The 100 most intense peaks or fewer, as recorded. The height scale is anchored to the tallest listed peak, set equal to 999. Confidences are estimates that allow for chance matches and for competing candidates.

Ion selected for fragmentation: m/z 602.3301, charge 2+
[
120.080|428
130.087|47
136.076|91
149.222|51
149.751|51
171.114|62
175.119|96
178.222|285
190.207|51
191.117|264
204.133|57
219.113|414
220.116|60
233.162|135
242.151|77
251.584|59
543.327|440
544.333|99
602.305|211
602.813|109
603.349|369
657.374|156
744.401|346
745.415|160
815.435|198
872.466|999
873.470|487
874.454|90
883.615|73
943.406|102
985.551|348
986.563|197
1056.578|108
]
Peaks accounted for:
* 175.119 = y1
* 543.327 = y5
* 657.374 = y6
* 744.401 = y7
* 815.435 = y8
* 872.466 = y9
* 985.551 = y10
* 1056.578 = y11
* 219.113 = b2
* 191.117 = a2
* 171.114 = LG internal
* 242.151 = ALG internal
* 120.080 = imm. F
* 220.116 = b2 13C
* 544.333 = y5 13C
* 873.470 = y9 13C
Suggested sequence: FALGASNPSALR (confidence 99%)
Calculated mass: 1202.6408 Da; Mass error: +4.0 ppm; Share of listed intensity explained: 68%; Bond coverage: 8 of 11; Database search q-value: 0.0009; Observed mass: 1202.646 Da; Order not fixed by the main ion series: P8-L11

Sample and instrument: organism=Pyropia haitanensis. Sample details: material: thalli; treatment: hydrated (control). The protease here was trypsin. Note that the data were acquired on Orbitrap Fusion Lumos with HCD fragmentation.